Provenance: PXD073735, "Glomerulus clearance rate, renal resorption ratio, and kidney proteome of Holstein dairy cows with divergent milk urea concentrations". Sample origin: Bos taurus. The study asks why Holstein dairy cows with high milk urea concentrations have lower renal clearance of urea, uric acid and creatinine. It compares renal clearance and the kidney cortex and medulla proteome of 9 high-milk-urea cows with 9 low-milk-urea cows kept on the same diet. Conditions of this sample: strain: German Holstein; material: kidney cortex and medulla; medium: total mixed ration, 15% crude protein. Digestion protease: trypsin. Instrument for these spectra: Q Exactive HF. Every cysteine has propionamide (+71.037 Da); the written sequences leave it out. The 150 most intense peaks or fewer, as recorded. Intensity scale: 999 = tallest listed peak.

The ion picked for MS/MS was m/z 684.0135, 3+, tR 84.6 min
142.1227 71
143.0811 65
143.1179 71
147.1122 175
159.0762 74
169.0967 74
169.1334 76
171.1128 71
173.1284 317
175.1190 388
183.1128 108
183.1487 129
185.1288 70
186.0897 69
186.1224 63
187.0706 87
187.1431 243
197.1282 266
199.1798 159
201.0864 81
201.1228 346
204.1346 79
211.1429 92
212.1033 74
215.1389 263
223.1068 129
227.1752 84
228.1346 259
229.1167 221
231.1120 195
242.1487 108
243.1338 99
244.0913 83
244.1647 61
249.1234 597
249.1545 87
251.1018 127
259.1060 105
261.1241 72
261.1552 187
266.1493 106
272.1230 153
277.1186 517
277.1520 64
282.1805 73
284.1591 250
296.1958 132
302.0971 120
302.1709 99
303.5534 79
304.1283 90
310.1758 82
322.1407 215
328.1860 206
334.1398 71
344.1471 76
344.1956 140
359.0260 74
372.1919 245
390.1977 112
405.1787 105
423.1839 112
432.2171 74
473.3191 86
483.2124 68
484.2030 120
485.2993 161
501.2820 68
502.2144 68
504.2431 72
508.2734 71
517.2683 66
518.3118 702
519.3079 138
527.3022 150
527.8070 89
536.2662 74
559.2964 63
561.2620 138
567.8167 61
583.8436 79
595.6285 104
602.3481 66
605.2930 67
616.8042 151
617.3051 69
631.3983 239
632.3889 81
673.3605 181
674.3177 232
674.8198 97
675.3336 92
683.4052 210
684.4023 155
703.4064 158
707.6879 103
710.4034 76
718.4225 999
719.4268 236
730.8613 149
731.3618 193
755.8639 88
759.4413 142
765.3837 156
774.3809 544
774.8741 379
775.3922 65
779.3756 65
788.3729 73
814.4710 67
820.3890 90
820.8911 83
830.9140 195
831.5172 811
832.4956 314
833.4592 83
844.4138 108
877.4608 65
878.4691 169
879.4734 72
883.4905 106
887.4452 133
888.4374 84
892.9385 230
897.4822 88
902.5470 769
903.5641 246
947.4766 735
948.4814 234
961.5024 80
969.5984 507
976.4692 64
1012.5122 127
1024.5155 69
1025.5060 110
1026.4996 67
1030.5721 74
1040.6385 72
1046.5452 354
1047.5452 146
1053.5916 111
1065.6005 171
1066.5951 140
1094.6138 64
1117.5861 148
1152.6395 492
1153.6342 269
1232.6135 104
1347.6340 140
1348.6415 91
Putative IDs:
1. EFLLSLDDAVDETEAVKR 0.99
Error: -3.9 ppm
Share of listed intensity explained: 26%
Bond coverage: 12 of 17
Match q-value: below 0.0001
Source protein: Serrate RNA effector molecule homolog (SRRT, A4IFB1)
Taxon: Bos taurus
Measured neutral mass: 2049.019 Da
Identified fragments:
175.12: y1 +R
473.32: y4 +AVK
947.48: y8
1046.55: y9 +V
1117.59: y10 +A
559.30: y10²⁺
1232.61: y11 +D
616.80: y11²⁺
674.32: y12²⁺ +D
730.86: y13²⁺ +L
774.38: y14²⁺ +S
830.91: y15²⁺ +L
277.12: b2 +EF
390.20: b3 +L
703.41: b6 +LSL
1347.63: b12
765.38: y14-H2O²⁺
878.47: y16-H2O²⁺
259.11: b2-H2O
372.19: b3-H2O
249.12: a2
302.10: int DDA
344.15: int LDD
617.31: y11²⁺ isotope
674.82: y12²⁺ isotope
731.36: y13²⁺ isotope
948.48: y8 isotope
1047.55: y9 isotope
1348.64: b12 isotope
Another precursor seems to contribute: LTSYALSIPFVR (2+), giving b2 215.14, b3 302.17, y4 518.31, y6 718.42, y8 902.55, y10 1152.64